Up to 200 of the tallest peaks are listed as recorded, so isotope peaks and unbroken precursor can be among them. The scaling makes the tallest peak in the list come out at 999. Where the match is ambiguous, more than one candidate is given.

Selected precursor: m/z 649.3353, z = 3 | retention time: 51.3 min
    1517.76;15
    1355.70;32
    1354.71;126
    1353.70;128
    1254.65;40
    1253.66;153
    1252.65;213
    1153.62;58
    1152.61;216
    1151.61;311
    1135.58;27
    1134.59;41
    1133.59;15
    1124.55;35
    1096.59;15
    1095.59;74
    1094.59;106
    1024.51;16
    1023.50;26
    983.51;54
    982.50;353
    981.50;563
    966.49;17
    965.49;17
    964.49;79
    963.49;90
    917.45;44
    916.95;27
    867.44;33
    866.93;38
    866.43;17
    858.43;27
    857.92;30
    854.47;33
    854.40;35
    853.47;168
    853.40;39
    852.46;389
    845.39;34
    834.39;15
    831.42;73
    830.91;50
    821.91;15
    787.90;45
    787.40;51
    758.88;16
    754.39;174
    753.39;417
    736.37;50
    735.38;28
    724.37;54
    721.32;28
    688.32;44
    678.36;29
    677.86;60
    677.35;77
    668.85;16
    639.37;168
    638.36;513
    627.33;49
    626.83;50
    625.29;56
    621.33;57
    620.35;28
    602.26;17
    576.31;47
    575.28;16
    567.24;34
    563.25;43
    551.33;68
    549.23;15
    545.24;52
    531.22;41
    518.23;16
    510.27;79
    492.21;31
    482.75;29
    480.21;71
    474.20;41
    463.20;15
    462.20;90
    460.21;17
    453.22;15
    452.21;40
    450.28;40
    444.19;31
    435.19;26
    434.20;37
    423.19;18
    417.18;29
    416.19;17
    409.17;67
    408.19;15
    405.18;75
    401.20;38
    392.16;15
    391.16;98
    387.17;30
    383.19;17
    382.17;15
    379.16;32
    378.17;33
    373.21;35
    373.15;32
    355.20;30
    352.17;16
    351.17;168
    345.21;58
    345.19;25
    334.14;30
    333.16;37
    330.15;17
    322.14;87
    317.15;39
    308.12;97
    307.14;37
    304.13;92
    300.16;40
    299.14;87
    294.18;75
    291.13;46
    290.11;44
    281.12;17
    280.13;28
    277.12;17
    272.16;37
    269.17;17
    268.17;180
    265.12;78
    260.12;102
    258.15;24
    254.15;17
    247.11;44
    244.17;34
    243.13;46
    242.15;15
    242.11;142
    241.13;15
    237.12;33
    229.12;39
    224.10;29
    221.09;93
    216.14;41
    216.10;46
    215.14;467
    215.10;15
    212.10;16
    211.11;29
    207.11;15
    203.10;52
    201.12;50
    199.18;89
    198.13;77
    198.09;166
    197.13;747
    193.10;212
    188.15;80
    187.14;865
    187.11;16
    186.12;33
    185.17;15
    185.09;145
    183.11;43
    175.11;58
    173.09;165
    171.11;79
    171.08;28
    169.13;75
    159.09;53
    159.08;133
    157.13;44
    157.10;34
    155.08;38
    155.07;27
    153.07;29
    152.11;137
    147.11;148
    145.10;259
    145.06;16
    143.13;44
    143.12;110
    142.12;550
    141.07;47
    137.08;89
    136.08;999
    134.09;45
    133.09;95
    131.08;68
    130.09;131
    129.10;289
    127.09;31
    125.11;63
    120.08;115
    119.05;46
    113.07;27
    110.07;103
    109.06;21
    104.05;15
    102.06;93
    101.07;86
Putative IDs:
1) ITASGYTTGIEVDSTRFK (very high)
Chemical formula: C85H136N22O30
Calculated monoisotopic mass: 1944.9793 Da
Mass error: +2.5 ppm
Intensity explained: 77%
Backbone bonds with an ion: 17 of 17
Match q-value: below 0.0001
Protein match: E3 ubiquitin-protein ligase DTX3L (Dtx3l, Q3UIR3)
Protein positions: 373-390
Organism: Mus musculus
Precursor neutral mass: 1944.984 Da
Residues whose order the peaks leave open: none
Annotated peaks: 102.06 [imm(E)]; 120.08 [imm(F)]; 129.10 [y1-H2O]; 130.09 [y1-NH3]; 131.08 [internal AS-CO]; 136.08 [imm(Y)]; 137.08 [imm(Y) isotope]; 141.07 [internal AS-H2O]; 143.12 [internal GI-CO]; 145.06 [internal SG]; 145.10 [internal TA-CO]; 147.11 [y1]; 155.08 [internal TA-H2O]; 159.08 [internal AS]; 171.11 [internal GI]; 173.09 [internal TA]; 175.11 [internal TT-CO]; 185.09 [internal TT-H2O]; 187.11 [internal VD-CO]; 187.14 [a2]; 188.15 [a2 isotope]; 193.10 [internal GY-CO]; 197.13 [b2-H2O]; 198.09 [internal ASG-H2O]; 198.13 [b2-H2O isotope]; 201.12 [internal EV-CO]; 203.10 [internal TT]; 211.11 [internal EV-H2O]; 215.10 [internal VD]; 215.14 [b2]; 216.10 [internal ASG]; 216.14 [b2 isotope]; 221.09 [internal GY]; 229.12 [internal EV]; 237.12 [internal YT-CO]; 242.11 [internal TAS-H2O]; 243.13 [internal IE]; 247.11 [internal YT-H2O]; 254.15 [internal TGI-H2O]; 260.12 [internal TAS]; 265.12 [internal YT]; 268.17 [b3-H2O]; 269.17 [b3-H2O isotope]; 272.16 [internal TGI]; 290.11 [internal SGY-H2O]; 294.18 [y2]; 300.16 [internal GIE]; 304.13 [internal GYT-H2O]; 308.12 [internal SGY]; 317.15 [internal TASG]; 322.14 [internal GYT]; 345.19 [internal STR]; 345.21 [a4]; 355.20 [b4-H2O]; 373.21 [b4]; 379.16 [internal ASGY]; 401.20 [internal TGIE]; 409.17 [internal SGYT]; 423.19 [internal GYTT]; 450.28 [y3]; 460.21 [internal DSTR]; 551.33 [y4]; 575.28 [b6-H2O]; 576.31 [y10^2+]; 620.35 [y5-H2O]; 621.33 [y5-NH3]; 626.83 [y11^2+]; 627.33 [y11^2+ isotope]; 638.36 [y5]; 639.37 [y5 isotope]; 677.35 [y12^2+]; 677.86 [y12^2+ isotope]; 678.36 [y12^2+ 2nd isotope]; 735.38 [y6-H2O]; 736.37 [y6-NH3]; 753.39 [y6]; 754.39 [y6 isotope]; 758.88 [y13^2+]; 787.40 [y14^2+]; 787.90 [y14^2+ isotope]; 821.91 [y15-H2O^2+]; 830.91 [y15^2+]; 831.42 [y15^2+ isotope]; 834.39 [b9-H2O]; 852.46 [y7]; 853.47 [y7 isotope]; 854.47 [y7 2nd isotope]; 857.92 [y16-NH3^2+]; 858.43 [y16-NH3^2+ isotope]; 866.43 [y16^2+]; 916.95 [y17^2+]; 917.45 [y17^2+ isotope]; 963.49 [y8-H2O]; 964.49 [y8-H2O isotope]; 965.49 [y8-H2O 2nd isotope]; 966.49 [y8-H2O 3rd isotope]; 981.50 [y8]; 982.50 [y8 isotope]; 983.51 [y8 2nd isotope]; 1094.59 [y9]; 1095.59 [y9 isotope]; 1096.59 [y9 2nd isotope]; 1133.59 [y10-H2O]; 1134.59 [y10-NH3]; 1135.58 [y10-NH3 isotope]; 1151.61 [y10]; 1152.61 [y10 isotope]; 1153.62 [y10 2nd isotope]; 1252.65 [y11]; 1253.66 [y11 isotope]; 1254.65 [y11 2nd isotope]; 1353.70 [y12]; 1354.71 [y12 isotope]; 1355.70 [y12 2nd isotope]

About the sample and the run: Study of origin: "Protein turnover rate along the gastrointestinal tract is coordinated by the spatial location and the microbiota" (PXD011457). This sample is of Mus musculus origin. Conditions of this sample: fraction: SAX fraction pH 3. Digestion was done with trypsin. Ions fragmented via HCD.